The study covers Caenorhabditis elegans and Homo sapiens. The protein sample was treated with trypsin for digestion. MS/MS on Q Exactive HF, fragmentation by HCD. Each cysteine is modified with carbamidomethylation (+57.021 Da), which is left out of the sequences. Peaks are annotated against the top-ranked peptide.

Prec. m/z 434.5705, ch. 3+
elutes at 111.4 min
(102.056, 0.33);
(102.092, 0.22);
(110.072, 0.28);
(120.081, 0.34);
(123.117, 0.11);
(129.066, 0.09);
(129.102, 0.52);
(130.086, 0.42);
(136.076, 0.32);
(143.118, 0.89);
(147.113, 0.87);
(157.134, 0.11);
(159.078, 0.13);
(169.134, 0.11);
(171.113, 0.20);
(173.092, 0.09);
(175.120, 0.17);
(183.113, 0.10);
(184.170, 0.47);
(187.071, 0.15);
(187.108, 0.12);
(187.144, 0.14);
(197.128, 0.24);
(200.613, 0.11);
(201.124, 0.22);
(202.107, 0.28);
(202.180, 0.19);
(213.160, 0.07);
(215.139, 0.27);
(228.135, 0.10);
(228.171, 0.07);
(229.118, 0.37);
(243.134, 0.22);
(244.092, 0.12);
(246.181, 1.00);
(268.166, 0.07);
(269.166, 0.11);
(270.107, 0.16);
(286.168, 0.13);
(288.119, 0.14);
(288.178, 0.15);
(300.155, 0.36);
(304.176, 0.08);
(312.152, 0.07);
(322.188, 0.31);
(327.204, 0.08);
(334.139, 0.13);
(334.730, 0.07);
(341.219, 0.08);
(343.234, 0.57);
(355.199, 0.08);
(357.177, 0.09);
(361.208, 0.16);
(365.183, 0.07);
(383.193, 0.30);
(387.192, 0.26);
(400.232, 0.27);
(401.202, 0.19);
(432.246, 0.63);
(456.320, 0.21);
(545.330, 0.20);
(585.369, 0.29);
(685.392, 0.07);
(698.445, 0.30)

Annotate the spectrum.
246.181 y2, 147.113 y1, 432.246 y4, 129.102 y1-H2O, 130.086 y1-NH3, 229.118 b2, 300.155 b3, 102.056 imm. E, 383.193 b4-H2O, 201.124 a2, 545.330 y5, 401.202 b4, 361.208 y3, 270.107 int(DAT-H2O), 288.119 int(DAT), 357.177 int(LNE), 228.171 y2-H2O

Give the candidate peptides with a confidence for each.
LDATLNELADVK - high, 99%

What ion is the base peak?
m/z 246.181, ion y2, the last 2 residues (VK), charge 1+.

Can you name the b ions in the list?
b2, b3 and b4.

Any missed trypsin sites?
Missed sites: 0.

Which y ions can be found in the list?
y1, y2, y3, y4 and y5.